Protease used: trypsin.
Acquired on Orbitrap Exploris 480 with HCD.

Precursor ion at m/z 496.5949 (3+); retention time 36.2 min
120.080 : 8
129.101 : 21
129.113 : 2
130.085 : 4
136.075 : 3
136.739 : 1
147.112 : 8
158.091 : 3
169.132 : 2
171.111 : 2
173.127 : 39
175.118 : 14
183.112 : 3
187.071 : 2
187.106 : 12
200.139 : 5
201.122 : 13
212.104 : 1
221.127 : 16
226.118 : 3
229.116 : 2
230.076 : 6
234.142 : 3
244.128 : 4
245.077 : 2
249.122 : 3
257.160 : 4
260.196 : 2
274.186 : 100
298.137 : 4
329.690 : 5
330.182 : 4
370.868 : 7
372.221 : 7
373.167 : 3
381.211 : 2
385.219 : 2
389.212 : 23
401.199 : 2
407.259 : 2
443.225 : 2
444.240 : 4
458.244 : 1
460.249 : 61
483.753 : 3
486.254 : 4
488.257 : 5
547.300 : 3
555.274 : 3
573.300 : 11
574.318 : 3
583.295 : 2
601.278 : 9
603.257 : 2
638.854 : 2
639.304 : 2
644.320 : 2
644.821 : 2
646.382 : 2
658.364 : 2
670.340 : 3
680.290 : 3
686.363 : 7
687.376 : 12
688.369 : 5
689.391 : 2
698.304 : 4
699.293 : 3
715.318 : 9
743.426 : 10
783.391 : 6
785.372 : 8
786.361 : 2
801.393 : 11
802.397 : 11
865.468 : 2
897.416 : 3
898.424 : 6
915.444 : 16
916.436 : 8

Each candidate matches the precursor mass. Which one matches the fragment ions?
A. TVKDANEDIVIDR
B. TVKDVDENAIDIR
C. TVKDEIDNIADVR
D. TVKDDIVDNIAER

C
Count the b and y ions that match: 4 for A, 4 for B, 14 for C and 4 for D.

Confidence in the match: high
Peaks accounted for: 175.118 y1, 274.186 y2, 389.212 y3, 460.249 y4, 687.376 y6, 802.397 y7, 458.244 y8 2+, 644.320 y11 2+, 201.122 b2, 444.240 b4, 686.363 b6, 801.393 b7, 401.199 b7 2+, 915.444 b8, 158.091 y1-NH3, 257.160 y2-NH3, 443.225 y4-NH3, 670.340 y6-NH3, 785.372 y7-NH3, 183.112 b2-H2O, 555.274 b5-H2O, 783.391 b7-H2O, 897.416 b8-H2O, 898.424 b8-NH3, 173.127 a2, 187.071 int. AD, 229.116 int. ID, 230.076 int. DN, 244.128 int. KD, 245.077 int. DE, 373.167 int. KDE, 486.254 int. KDEI, 129.113 imm(R), 644.821 y11 2+ isotope